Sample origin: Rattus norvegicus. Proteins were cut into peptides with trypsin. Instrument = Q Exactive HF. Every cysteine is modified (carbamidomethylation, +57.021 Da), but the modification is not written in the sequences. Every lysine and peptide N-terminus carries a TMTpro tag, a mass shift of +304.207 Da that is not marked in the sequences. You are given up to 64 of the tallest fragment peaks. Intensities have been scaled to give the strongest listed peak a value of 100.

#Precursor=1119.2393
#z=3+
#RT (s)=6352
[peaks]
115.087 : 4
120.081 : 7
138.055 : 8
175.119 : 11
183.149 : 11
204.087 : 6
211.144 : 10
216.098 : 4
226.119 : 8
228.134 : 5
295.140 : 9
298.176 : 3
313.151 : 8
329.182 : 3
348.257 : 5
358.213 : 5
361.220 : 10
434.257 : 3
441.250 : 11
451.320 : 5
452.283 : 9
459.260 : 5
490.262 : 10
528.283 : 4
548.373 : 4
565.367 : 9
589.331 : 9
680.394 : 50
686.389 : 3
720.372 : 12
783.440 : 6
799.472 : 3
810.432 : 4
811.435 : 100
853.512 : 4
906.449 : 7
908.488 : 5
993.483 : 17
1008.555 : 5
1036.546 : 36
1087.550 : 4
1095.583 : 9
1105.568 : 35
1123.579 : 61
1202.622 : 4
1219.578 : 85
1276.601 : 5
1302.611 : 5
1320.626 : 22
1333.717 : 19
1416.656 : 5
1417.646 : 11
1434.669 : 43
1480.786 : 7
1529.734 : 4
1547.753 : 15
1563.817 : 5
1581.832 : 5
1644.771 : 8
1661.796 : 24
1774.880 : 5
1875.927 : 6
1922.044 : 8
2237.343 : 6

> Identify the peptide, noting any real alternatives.
FLDMPQSPLFTLNLNTPESWMVESVR, 0.99

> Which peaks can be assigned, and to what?
imm. F 120.08 | y1 175.12 | int. PL-CO 183.15 | int. PL 211.14 | int. QS 216.10 | int. PQ 226.12 | int. LN 228.13 | int. PQS-H2O 295.14 | int. SPL 298.18 | int. PQS 313.15 | int. TLN 329.18 | int. PLF 358.21 | y3 361.22 | b1 452.28 | int. PLFT 459.26 | y4 490.26 | b2 565.37 | y5 589.33 | b3 680.39 | int. PLFTLN 686.39 | y6 720.37 | a4 783.44 | b4 811.44 | y7 906.45 | b5 908.49 | y8 993.48 | a6 1008.56 | b6 1036.55 | a7 1095.58 | b7-H2O 1105.57 | b7 1123.58 | b8-H2O 1202.62 | y10 1219.58 | y11-H2O 1302.61 | y11 1320.63 | b9 1333.72 | y12-H2O 1416.66 | y12-NH3 1417.65 | y12 1434.67 | b10 1480.79 | y13-H2O 1529.73 | y13 1547.75 | b11-H2O 1563.82 | b11 1581.83 | y14-NH3 1644.77 | y14 1661.80 | y15 1774.88 | y16 1875.93 | b14 1922.04

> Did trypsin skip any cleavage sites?
Count: 0.

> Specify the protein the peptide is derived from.
UDP-glucose:glycoprotein glucosyltransferase 1 (Uggt1, Q9JLA3), residues 1061 to 1086; it is shared, with other genes numbering 1.

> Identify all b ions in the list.
b1, b2, b3, b4, b5, b6, b7, b9, b10, b11 and b14.

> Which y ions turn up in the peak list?
y1, y3, y4, y5, y6, y7, y8, y10, y11, y12, y13, y14, y15 and y16.